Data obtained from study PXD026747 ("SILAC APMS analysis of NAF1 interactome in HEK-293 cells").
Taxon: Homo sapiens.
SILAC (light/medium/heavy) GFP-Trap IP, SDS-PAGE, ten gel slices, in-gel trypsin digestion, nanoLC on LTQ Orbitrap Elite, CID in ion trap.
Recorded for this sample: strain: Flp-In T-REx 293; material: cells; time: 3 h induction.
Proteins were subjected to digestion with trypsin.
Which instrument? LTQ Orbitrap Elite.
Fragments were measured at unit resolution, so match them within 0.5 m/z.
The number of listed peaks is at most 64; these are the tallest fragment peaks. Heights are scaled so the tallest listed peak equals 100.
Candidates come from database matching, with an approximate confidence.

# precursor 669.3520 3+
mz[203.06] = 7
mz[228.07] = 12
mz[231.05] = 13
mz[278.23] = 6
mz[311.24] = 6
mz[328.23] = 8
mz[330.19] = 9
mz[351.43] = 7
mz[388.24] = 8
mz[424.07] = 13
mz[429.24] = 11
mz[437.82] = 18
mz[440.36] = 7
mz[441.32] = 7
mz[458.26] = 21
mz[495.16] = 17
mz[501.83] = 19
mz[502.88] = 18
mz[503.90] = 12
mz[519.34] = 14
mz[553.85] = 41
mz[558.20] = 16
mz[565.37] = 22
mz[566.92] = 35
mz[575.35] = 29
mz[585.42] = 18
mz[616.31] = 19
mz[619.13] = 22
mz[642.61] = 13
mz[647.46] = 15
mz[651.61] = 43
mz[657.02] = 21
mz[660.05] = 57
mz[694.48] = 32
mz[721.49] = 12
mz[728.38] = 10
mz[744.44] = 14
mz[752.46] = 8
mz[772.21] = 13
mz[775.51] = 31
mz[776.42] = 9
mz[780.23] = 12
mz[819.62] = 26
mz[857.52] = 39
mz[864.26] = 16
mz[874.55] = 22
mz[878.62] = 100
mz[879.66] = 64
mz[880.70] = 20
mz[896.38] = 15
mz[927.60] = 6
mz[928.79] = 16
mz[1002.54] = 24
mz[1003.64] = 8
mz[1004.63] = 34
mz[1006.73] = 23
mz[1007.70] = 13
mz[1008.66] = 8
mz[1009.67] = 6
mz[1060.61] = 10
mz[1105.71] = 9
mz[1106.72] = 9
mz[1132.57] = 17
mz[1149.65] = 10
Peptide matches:
  LYLEQQVQFYETIAEK(+4.03), 99%
Formula: C93H136[2H]4N20O29
Theoretical neutral mass: 2005.0346 Da
Precursor mass error: -0.2 ppm
Cleavages seen: 12 of 15
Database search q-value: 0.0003
Source protein: Sorting nexin-9 (SNX9, Q9Y5X1)
Organism: Homo sapiens
Residues whose order the peaks leave open: L1-E4
Marked peaks:
351.43	y3
501.83	b8 2+
519.34	b4
565.37	y5
566.92	y9 2+
575.35	b9 2+
616.31	y10 2+
647.46	b5
657.02	b10 2+
694.48	y6
721.49	b11 2+
744.44	y12 2+
772.21	b12 2+
775.51	b6
776.42	b6 isotope
819.62	b13-H2O 2+
857.52	y7
864.26	b14 2+
874.55	b7
928.79	b15 2+
1002.54	b8
1003.64	b8 isotope
1004.63	y8
1132.57	y9
1149.65	b9